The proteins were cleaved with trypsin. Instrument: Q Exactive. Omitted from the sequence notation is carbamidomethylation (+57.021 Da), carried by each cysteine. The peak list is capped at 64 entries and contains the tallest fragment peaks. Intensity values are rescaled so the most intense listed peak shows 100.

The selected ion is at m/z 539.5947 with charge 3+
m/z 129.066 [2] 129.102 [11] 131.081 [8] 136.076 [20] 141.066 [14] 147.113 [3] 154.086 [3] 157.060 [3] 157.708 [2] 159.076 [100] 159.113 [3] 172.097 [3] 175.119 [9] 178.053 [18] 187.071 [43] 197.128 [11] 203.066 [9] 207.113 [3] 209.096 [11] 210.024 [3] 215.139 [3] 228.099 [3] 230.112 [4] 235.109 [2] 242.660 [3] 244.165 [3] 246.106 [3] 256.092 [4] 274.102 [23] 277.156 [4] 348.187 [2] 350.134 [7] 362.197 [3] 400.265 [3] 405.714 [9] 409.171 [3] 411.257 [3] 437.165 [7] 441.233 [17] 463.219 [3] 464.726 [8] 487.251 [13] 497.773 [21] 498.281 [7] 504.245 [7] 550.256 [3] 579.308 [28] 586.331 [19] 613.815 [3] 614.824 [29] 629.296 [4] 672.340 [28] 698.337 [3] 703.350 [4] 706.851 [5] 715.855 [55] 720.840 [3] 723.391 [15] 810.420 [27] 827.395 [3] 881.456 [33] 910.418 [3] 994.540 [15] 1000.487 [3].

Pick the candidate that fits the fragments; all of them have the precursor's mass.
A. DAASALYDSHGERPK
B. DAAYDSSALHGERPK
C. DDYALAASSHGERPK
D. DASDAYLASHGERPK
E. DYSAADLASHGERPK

It is D, DASDAYLASHGERPK. How many b and y ions match? 11 for A, 10 for B, 8 for C, 18 for D and 13 for E.

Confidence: 99%
Matched peaks:
mz,ion
129.102,y1-H2O
136.076,Y immonium
147.113,y1
159.076,a2
187.071,b2
203.066,internal SD
207.113,internal AY-CO
235.109,internal AY
244.165,y2
246.106,a3
256.092,b3-H2O
274.102,b3
277.156,internal YL
350.134,internal DAY
362.197,y6 2+
400.265,y3
405.714,y7 2+
437.165,internal SDAY
441.233,y8 2+
463.219,internal DAYL
497.773,y9 2+
579.308,y10 2+
586.331,y5
614.824,y11 2+
672.340,y12 2+
706.851,y13-H2O 2+
715.855,y13 2+
723.391,y6
810.420,y7
881.456,y8
994.540,y9